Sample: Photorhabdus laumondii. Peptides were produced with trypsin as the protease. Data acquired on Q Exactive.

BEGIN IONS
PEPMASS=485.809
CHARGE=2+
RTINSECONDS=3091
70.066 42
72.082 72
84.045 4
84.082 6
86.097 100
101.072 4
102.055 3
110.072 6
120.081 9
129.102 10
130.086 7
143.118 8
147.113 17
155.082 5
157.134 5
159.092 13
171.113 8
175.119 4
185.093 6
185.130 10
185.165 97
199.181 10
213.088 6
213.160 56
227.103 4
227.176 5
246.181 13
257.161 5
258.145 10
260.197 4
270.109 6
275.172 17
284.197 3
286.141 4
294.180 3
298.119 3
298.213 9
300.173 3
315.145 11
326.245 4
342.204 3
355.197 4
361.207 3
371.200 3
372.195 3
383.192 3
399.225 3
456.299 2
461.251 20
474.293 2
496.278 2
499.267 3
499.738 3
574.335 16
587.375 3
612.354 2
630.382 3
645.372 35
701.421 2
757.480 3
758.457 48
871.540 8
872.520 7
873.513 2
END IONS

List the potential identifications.
VLIALWQK (0.99)

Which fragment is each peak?
- 72.082: V immonium
- 84.045: Q-NH3 immonium
- 84.082: K-NH3 immonium
- 86.097: L/I immonium
- 101.072: Q immonium
- 129.102: y1-H2O
- 130.086: y1-NH3
- 147.113: y1
- 157.134: int(IA-CO)
- 159.092: W immonium
- 185.130: int(IA)
- 185.165: a2
- 199.181: int(LI-CO)
- 213.160: b2
- 227.176: int(LI)
- 257.161: y2-H2O
- 258.145: y2-NH3
- 275.172: y2
- 298.213: int(LIA)
- 300.173: int(LW)
- 315.145: int(WQ)
- 326.245: b3
- 461.251: y3
- 499.267: int(ALWQ)
- 574.335: y4
- 645.372: y5
- 758.457: y6
- 871.540: y7

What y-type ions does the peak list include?
y1, y2, y3, y4, y5, y6 and y7.